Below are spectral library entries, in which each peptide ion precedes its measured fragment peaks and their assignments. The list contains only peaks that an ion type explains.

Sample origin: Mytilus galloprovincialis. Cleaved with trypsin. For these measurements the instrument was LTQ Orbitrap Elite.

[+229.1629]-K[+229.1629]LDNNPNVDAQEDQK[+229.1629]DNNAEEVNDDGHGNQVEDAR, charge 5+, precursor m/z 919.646
110.071 ... 43 H immonium
158.093 ... 9 y1-NH3
167.093 ... 7 internal GH-CO
175.119 ... 19 y1
195.088 ... 10 internal GH
212.104 ... 17 internal NP
229.130 ... 8 y2-NH3
230.170 ... 29 whole tag
246.156 ... 100 y2
361.182 ... 7 y3
408.273 ... 13 b3++
490.226 ... 9 y4
589.297 ... 12 y5
717.356 ... 10 y6
734.915 ... 13 b9++
815.538 ... 14 b3
831.394 ... 15 y7
888.417 ... 88 y8
1025.471 ... 14 y9
1043.621 ... 78 b5
1082.496 ... 20 y10
1197.516 ... 19 y11
1254.720 ... 45 b7
1312.541 ... 9 y12
1426.585 ... 26 y13
Match confidence: very strong

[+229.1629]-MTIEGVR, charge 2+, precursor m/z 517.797
102.055 ... 8 E immonium
112.087 ... 7 R-NH3 immonium
175.119 ... 79 y1
230.171 ... 100 whole tag
257.162 ... 9 y2-NH3
314.183 ... 12 y3-NH3
331.208 ... 46 y3
333.216 ... 12 a1
361.211 ... 24 b1
434.263 ... 9 a2
443.225 ... 9 y4-NH3
460.251 ... 8 y4
462.258 ... 58 b2
547.348 ... 14 a3
573.337 ... 8 y5
575.343 ... 36 b3
674.383 ... 21 y6
676.394 ... 5 a4
704.386 ... 36 b4
761.408 ... 45 b5
Match confidence: very strong